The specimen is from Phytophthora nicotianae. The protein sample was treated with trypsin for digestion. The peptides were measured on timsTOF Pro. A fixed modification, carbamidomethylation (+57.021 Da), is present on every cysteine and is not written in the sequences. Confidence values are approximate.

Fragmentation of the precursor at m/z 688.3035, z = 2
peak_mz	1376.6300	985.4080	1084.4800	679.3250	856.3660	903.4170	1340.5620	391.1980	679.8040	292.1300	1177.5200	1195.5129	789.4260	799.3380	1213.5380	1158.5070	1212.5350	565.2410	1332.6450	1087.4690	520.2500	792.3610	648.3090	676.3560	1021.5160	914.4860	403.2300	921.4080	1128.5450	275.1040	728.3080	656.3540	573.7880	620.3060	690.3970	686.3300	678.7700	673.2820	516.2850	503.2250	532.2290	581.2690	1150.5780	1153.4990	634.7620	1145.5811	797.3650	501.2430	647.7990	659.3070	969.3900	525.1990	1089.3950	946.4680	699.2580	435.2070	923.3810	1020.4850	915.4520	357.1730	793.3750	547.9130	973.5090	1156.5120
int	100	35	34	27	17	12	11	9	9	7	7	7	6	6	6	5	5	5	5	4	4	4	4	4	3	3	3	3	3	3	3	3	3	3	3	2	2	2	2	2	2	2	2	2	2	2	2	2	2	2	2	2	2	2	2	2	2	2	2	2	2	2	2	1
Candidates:
#1 YQVEGAYM[Oxidation]EGGR (0.99)
Mods: oxidation on M8 | Theoretical neutral mass: 1374.5874 Da | Error: +3.7 ppm | Explained intensity: 38% | Backbone bonds with an ion: 7 of 11 | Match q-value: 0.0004 | Cleavage: one end was not made by the enzyme | Residues the ladder does not order: M8-R12
Assignments: 275.1040 is b(2)-NH3 | 292.1300 is b(2) | 391.1980 is b(3) | 501.2430 is y(5)-CH4SO | 520.2500 is b(4) | 565.2410 is y(5) | 620.3060 is a(6) | 648.3090 is b(6) | 728.3080 is y(6) | 792.3610 is y(8)-CH4SO | 799.3380 is y(7) | 856.3660 is y(8) | 921.4080 is y(9)-CH4SO | 985.4080 is y(9) | 1020.4850 is y(10)-CH4SO | 1084.4800 is y(10) | 1195.5129 is y(11)-NH3 | 1212.5350 is y(11) | 1213.5380 is y(11) isotope